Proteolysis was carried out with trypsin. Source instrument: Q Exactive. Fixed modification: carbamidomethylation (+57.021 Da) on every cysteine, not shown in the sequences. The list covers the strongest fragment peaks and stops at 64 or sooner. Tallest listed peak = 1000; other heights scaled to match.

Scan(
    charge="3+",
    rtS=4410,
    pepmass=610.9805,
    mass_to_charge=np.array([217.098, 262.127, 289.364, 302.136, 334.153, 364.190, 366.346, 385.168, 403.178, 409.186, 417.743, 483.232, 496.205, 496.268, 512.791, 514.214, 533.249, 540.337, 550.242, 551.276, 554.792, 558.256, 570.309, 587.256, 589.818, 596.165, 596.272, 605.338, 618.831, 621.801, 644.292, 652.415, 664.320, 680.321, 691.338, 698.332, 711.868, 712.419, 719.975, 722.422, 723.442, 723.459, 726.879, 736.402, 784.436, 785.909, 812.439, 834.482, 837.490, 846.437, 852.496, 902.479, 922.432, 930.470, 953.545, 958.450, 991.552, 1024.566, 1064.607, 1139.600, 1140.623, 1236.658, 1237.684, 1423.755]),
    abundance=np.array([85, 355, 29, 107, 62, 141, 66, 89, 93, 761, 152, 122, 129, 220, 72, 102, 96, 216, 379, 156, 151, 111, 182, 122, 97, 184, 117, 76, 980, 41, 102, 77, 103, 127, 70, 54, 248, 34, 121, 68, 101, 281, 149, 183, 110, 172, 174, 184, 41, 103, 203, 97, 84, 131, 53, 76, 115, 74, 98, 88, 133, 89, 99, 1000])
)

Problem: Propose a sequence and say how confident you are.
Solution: FNFWPDATEALLHAAK 99%

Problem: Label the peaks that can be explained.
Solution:
- internal ATE, 302.136
- internal PDAT, 385.168
- b3+, 409.186
- y8-H2O++, 417.743
- y10++, 512.791
- internal PDATE, 514.214
- y11++, 570.309
- y12++, 618.831
- y6+, 652.415
- y13++, 711.868
- y7+, 723.459
- y8-H2O+, 834.482
- y8+, 852.496
- y9+, 953.545
- y10+, 1024.566
- y11+, 1139.600
- y12+, 1236.658

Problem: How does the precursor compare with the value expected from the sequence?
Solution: The calculated m/z equals 610.9773; accordingly, the error equals +5.2 ppm.

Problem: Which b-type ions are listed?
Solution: b3.

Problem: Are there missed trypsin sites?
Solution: No site was missed.

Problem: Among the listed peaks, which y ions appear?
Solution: y6, y7, y8, y9, y10, y11, y12 and y13.